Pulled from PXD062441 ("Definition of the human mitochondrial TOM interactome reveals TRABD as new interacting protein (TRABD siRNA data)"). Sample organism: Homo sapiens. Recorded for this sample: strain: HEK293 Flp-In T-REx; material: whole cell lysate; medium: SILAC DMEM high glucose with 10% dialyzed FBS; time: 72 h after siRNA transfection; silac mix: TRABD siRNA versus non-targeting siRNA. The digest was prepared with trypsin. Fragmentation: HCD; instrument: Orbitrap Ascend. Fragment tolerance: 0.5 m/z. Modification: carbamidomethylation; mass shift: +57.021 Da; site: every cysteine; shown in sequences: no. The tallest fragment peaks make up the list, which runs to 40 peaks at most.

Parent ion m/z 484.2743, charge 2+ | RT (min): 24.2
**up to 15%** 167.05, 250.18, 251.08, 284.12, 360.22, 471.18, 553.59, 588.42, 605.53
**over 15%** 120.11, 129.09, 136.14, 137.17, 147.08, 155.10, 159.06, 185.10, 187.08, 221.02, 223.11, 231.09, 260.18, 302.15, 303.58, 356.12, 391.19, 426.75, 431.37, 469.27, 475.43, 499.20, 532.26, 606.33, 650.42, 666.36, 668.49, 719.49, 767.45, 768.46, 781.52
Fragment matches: 155.10 -> y_1 | 302.15 -> y_2 | 431.37 -> y_3 | 532.26 -> y_4 | 668.49 -> y_5 | 781.52 -> y_6 | 391.19 -> y_6++ | 426.75 -> y_7++ | 187.08 -> b_2 | 666.36 -> b_6 | 137.17 -> y_1-H2O | 284.12 -> y_2-H2O | 650.42 -> y_5-H2O | 159.06 -> a_2 | 475.43 -> prec-H2O++ | 120.11 -> immonium F
Candidate: DALK[+8.0142]TEFK[+8.0142]
Conf.: firm, 99%
PTMs: a heavy SILAC label on K4 and a heavy SILAC label on K8; Formula: C31[13C]12H70N6[15N]4O14; Error: -1.7 ppm; Intensity explained: 51%; Bonds covered: 7 of 7; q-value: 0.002; Observed mass: 966.534 Da; Residues the ladder does not order: none